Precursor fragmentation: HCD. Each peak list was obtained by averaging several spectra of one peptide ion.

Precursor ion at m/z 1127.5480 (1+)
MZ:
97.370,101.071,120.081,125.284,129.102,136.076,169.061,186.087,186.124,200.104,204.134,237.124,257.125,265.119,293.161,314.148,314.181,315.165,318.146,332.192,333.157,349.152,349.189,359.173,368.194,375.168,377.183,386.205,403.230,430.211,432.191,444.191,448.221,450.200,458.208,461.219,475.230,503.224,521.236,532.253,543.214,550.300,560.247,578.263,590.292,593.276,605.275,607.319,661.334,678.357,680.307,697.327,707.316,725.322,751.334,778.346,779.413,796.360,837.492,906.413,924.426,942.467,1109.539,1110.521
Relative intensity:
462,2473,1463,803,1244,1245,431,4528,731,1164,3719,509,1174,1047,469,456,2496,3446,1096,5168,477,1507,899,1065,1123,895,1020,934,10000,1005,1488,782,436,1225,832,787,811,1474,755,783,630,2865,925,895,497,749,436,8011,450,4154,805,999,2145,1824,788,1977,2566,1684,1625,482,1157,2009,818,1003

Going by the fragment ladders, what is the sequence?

The neutral mass of the precursor (m/z 1127.5480, 1+) is 1126.541 Da.

y series, read from the C-terminus, starting from water plus a proton (19.018):
y2 204.134: +185.116 = tentatively G + K, order unknown
y3 332.192: +128.058 = Q
y4 403.230: +71.038 = A
y5 550.300: +147.070 = F
y6 607.319: +57.019 = G
y7 678.357: +71.038 = A
y8 779.413: +101.056 = T
y9 942.467: +163.054 = Y
Last y ion to whole peptide (MH+): 185.08 = tentatively A + N, or G + Q, order unknown

b series, N-terminal end first, starting from the mass of a proton (1.007):
b2 186.087: +185.080 = tentatively A + N, or G + Q, order unknown
b3 349.152: +163.065 = Y
b4 450.200: +101.048 = T
b5 521.236: +71.036 = A
b6 578.263: +57.027 = G
b7 725.322: +147.059 = F
b8 796.360: +71.038 = A
b9 924.426: +128.066 = Q
Going from the last b ion to the whole peptide (MH+ minus water): 185.11 = tentatively G + K, order unknown

So far the sequence reads (185.080 Da)YTAGFAQ(185.116 Da), with masses in place of the unread parts.

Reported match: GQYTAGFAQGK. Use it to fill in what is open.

185.080: GQ, 185.080 by calculation
185.116: GK, 185.116 by calculation
Calculated mass 1126.541 Da; observed 1126.541 Da.

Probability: 99%
Assignments: immonium Q = 101.071, immonium F = 120.081, y1-H2O = 129.102, immonium Y = 136.076, b2 = 186.087, y2-H2O = 186.124, internal AQ = 200.104, y2 = 204.134, internal YT-CO = 237.124, internal AQG = 257.125, internal YT = 265.119, y3-H2O = 314.181, y3 = 332.192, b3 = 349.152, internal TAGF = 377.183, y4 = 403.230, b4 = 450.200, b5-H2O = 503.224, b5 = 521.236, y5 = 550.300, b6-H2O = 560.247, b6 = 578.263, y6-NH3 = 590.292, y6 = 607.319, y7-NH3 = 661.334, y7 = 678.357, a7 = 697.327, b7-H2O = 707.316, b7 = 725.322, b8-H2O = 778.346, y8 = 779.413, b8 = 796.360, b9-H2O = 906.413, b9 = 924.426, y9 = 942.467, precursor-H2O = 1109.539, precursor-NH3 = 1110.521